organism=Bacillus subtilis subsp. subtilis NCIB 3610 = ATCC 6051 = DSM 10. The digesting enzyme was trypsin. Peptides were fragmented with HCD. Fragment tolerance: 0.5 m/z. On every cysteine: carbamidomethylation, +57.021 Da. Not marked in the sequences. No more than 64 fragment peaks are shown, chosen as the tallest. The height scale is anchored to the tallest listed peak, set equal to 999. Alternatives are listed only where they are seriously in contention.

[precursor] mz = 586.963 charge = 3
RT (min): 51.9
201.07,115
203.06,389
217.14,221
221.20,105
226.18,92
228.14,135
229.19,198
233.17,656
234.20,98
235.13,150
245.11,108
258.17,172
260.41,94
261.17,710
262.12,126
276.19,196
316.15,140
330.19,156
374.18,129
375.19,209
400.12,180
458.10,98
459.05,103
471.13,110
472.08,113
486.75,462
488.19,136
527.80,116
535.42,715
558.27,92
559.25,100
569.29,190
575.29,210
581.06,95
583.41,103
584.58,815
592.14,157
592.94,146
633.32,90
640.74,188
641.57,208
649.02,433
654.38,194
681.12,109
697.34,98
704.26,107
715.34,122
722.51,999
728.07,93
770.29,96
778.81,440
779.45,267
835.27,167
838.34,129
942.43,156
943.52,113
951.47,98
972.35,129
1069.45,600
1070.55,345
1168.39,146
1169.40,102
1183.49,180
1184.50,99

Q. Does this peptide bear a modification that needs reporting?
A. No, there is none to report.

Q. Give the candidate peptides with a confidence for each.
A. AMIFLNPHMEWIEK (99%)

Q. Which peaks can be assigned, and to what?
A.
b_2+: 203.06
y_2+: 276.19
b_3+: 316.15
y_7++: 486.75
y_8++: 535.42
b_5-H2O+ or y_4-NH3+: 558.27
y_4+: 575.29
precursor-H2O+++: 581.06
y_10++: 649.02
y_5+: 704.26
y_11++: 722.51
y_12++: 778.81
y_6+: 835.27
y_7+: 972.35
y_8+: 1069.45
y_8+ iso1: 1070.55
y_9+: 1183.49

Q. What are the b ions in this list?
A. b2 and b3.

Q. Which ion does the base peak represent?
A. What appears at m/z 722.51 is y_11++, namely the last 11 residues (FLNPHMEWIEK), charge 2+.

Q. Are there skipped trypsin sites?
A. Missed cleavages: none.